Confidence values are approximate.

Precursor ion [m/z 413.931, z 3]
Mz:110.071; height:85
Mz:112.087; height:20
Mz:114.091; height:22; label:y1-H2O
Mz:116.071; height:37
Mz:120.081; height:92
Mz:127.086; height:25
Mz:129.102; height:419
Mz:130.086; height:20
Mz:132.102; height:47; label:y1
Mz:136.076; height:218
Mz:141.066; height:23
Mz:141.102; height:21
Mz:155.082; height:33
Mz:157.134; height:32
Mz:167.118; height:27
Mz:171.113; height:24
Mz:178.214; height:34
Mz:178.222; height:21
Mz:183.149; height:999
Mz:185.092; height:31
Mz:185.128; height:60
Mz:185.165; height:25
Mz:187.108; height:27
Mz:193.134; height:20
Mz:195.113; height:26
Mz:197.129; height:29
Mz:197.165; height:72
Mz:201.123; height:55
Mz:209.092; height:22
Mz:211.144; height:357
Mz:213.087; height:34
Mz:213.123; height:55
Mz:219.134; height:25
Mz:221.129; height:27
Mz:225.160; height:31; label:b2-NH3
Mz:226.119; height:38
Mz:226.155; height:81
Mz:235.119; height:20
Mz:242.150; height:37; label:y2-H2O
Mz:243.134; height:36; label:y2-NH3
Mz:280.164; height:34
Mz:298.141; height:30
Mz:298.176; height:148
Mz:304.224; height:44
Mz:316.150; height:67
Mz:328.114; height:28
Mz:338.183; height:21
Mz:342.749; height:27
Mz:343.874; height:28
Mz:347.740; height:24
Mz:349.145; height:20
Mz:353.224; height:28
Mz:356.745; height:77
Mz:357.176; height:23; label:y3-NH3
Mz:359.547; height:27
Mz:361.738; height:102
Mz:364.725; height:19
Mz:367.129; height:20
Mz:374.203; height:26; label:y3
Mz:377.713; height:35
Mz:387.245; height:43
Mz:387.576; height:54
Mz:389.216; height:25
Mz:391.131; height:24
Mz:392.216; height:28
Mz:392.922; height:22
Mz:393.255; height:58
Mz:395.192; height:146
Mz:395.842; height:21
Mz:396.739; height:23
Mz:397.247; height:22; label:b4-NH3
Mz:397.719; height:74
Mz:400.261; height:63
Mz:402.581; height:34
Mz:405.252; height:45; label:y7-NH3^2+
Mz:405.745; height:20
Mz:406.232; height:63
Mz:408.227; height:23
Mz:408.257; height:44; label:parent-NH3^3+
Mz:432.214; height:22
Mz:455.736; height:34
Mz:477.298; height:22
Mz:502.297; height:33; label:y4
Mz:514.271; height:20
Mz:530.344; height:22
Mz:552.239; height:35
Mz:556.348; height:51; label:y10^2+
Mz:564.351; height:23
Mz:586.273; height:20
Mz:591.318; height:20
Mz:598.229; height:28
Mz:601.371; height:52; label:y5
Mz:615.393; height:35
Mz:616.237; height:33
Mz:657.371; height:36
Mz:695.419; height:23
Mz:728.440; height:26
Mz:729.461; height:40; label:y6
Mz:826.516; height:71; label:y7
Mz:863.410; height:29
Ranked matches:
1. KIATPKVKNQL - 90%
Mods: none | Molecular formula: C56H102N16O15 | Calculated monoisotopic mass: 1238.7711 Da | Bonds covered: 7 of 10 | Organism: Homo sapiens

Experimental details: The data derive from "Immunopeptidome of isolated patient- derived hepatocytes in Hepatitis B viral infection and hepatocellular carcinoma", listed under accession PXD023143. Source organism: Homo sapiens. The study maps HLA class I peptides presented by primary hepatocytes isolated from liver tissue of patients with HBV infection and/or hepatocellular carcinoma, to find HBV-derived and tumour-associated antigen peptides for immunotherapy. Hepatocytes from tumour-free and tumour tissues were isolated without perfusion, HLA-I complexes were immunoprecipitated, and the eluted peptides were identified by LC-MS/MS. Experimental condition: extract: HLA-I bound peptides (immunoprecipitation). The peptides went into the measurement without being digested by a protease. Fragmentation was carried out by HCD, with Orbitrap Fusion Lumos as the instrument.